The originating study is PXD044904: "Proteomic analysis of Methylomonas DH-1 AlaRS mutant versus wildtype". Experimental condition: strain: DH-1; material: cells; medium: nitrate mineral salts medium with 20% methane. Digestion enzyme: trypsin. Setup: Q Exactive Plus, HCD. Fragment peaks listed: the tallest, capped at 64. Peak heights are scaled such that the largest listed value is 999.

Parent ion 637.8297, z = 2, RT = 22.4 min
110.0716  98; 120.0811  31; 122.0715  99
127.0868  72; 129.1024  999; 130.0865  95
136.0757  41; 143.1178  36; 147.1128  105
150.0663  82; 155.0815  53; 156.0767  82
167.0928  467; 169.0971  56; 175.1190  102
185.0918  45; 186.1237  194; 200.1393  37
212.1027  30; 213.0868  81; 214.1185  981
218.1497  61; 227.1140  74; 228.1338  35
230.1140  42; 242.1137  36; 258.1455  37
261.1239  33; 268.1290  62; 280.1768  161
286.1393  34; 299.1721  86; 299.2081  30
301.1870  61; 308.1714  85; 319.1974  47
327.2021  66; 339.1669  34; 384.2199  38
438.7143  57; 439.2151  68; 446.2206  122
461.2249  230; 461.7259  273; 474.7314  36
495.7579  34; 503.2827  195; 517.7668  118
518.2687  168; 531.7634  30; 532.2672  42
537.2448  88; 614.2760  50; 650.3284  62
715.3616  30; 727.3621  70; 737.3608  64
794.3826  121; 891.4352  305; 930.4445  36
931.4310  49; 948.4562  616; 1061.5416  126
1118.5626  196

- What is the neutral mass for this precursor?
  1273.645 Da, calculated as (m/z − 1.00728) × 2.

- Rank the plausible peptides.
  (cam)-VGIGPGSIC(cam)TTR
Probability: 85%

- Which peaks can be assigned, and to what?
  127.09: GP-28 internal | 129.10: a1 | 155.08: GP internal | 175.12: y1 | 186.12: a2 | 212.10: GPG internal | 214.12: b2 | 228.13: GIG internal | 242.11: PGS internal | 258.15: GSI internal | 299.21: a3 | 327.20: b3 | 384.22: b4 | 446.22: y8(2+) | 474.73: y9(2+) | 537.24: y4 | 650.33: y5 | 737.36: y6 | 794.38: y7 | 891.44: y8 | 930.44: y9-18 | 931.43: y9-17 | 948.46: y9 | 1061.54: y10 | 1118.56: y11

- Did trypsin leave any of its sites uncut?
  No.